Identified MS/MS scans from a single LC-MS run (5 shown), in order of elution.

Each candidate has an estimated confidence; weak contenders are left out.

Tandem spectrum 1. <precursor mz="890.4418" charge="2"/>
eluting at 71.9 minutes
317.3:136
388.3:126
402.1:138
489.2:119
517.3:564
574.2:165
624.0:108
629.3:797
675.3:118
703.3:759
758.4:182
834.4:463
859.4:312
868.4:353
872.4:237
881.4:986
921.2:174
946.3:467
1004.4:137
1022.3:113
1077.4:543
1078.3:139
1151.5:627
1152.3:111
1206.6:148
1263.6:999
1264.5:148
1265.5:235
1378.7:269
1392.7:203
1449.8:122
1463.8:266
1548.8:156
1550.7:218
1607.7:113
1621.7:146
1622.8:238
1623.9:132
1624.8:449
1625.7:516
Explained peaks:
  317.3 b1
  388.3 b2
  402.1 y4
  489.2 a3
  517.3 b3
  574.2 b4
  629.3 y7
  675.3 a5
  703.3 b5
  758.4 y8
  834.4 b6
  859.4 y9
  881.4 precursor-H2O^2
  921.2 b7
  946.3 y10
  1004.4 b8-H2O
  1022.3 b8
  1077.4 y11
  1078.3 y11 13C
  1151.5 b9
  1152.3 b9 13C
  1206.6 y12
  1263.6 y13
  1264.5 y13 13C
  1265.5 b11
  1378.7 b12
  1392.7 y14
  1449.8 b13
  1463.8 y15
  1548.8 b14
Peptide candidates:
* (tmt)-SAEGEMSTEGGLAVGR, probability 0.99
Mods: a TMT 6/10/11-plex tag on the N-terminus
Observed mass: 1778.869 Da
Stretches of unproven order: G15-R16

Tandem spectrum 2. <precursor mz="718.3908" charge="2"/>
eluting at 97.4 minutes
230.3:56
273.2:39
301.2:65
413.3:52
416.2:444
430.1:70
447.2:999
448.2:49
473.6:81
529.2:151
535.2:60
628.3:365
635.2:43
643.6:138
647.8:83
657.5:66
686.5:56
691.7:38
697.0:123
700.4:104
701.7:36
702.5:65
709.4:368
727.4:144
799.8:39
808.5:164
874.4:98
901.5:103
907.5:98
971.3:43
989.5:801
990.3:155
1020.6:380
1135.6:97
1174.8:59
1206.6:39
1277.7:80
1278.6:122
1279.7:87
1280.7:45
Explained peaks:
  273.2 a1
  301.2 b1
  416.2 b2
  430.1 y4-NH3
  447.2 y4
  448.2 y4 13C
  529.2 b3
  628.3 b4
  727.4 b5
  808.5 y7
  874.4 b6
  907.5 y8
  989.5 b7
  1020.6 y9
  1135.6 y10
  1174.8 b9
Peptide candidates:
* (tmt)-ADLVVFDGQSR, probability 0.99
Mods: a TMT 6/10/11-plex tag on the N-terminus
Observed mass: 1434.767 Da
Stretches of unproven order: G8-Q9, S10-R11

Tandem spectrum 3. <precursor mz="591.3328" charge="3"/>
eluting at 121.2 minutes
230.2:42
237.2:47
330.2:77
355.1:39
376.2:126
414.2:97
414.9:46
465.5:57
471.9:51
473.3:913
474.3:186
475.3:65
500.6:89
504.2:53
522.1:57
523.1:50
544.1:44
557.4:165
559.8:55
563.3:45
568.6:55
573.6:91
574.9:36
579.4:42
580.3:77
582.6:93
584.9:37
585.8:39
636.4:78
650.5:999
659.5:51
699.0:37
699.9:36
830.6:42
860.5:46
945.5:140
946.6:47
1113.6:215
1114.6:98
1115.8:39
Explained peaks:
  237.2 y2^2
  330.2 y3^2
  376.2 y1
  414.2 y5^2
  471.9 y6^2
  473.3 y2
  474.3 y2 13C
  557.4 b9^2
  650.5 b10^2
  659.5 y3
  699.0 b11^2
  830.6 b6
  945.5 b7
  946.6 b7 13C
  1113.6 b9
  1114.6 b9 13C
Peptide candidates:
* (tmt)-GGMLLEDPAWPK(tmt), probability 0.99
Mods: a TMT 6/10/11-plex tag on the N-terminus and a TMT 6/10/11-plex tag on K12
Observed mass: 1770.977 Da
Stretches of unproven order: G1-E6, P8-A9

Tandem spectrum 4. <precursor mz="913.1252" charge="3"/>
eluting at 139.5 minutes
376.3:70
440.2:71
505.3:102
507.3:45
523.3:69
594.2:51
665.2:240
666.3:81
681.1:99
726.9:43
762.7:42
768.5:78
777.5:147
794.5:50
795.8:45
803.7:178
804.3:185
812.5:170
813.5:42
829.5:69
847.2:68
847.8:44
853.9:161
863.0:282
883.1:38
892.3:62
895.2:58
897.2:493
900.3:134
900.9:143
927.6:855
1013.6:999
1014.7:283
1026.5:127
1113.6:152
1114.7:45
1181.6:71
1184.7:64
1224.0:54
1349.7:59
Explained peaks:
  376.3 y1
  505.3 y2
  665.2 y3
  726.9 b10^2
  768.5 b11-H2O^2
  777.5 b11^2
  794.5 y4-H2O
  804.3 b12-H2O^2
  812.5 y4
  813.5 y4 13C
  829.5 b4
  853.9 y13-H2O^2
  863.0 y13^2
  897.2 b14-H2O^2
  900.3 b5
  927.6 y5
  1013.6 b6
  1014.7 b6 13C
  1026.5 y6
  1113.6 y7
  1114.7 y7 13C
  1181.6 b18^2
  1184.7 y8
Peptide candidates:
* (tmt)-C(cam)LYYALPLNDTASVDFC(cam)EK(tmt), probability 0.99
Mods: a TMT 6/10/11-plex tag on the N-terminus, carbamidomethylation on C1, carbamidomethylation on C17 and a TMT 6/10/11-plex tag on K19
Observed mass: 2736.354 Da
Stretches of unproven order: C1-Y4, P7-D10

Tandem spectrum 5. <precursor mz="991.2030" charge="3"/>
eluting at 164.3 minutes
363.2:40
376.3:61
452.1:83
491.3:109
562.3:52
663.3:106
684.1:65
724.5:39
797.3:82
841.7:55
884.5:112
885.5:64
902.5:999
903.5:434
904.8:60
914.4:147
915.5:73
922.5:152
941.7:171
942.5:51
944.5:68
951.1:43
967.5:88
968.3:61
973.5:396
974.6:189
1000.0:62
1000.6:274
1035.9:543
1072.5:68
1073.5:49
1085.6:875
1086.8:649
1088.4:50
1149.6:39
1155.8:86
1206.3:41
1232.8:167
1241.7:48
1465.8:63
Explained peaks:
  376.3 y1
  452.1 y7^2
  491.3 y2
  562.3 y3
  663.3 y4
  884.5 y7-H2O
  902.5 y7
  903.5 y7 13C
  922.5 b6
  941.7 b15-H2O^2
  944.5 y17^2
  973.5 y8
  974.6 y8 13C
  1000.0 b16^2
  1035.9 b17^2
  1072.5 y9
  1073.5 y9 13C
  1085.6 b7
  1155.8 y20^2
  1465.8 b11
Peptide candidates:
* (tmt)-DM(ox)GLLFYPPSVSFSLVAPAATADK(tmt), probability 0.90
Mods: a TMT 6/10/11-plex tag on the N-terminus, oxidation on M2 and a TMT 6/10/11-plex tag on K24
Observed mass: 2970.587 Da
Stretches of unproven order: D1-L4, L5-F6, P8-V11, S12-L15, P18-A20

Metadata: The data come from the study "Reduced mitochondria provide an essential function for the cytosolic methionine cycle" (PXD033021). The sample originates from Paratrimastix pyriformis. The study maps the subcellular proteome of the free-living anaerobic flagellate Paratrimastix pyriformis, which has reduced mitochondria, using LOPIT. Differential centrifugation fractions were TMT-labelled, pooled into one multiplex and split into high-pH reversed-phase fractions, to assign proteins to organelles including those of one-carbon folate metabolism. The peptides come from proteins digested with trypsin. Spectra were recorded on Orbitrap Fusion using CID fragmentation. The fragment scans are low resolution (about ±0.5 m/z).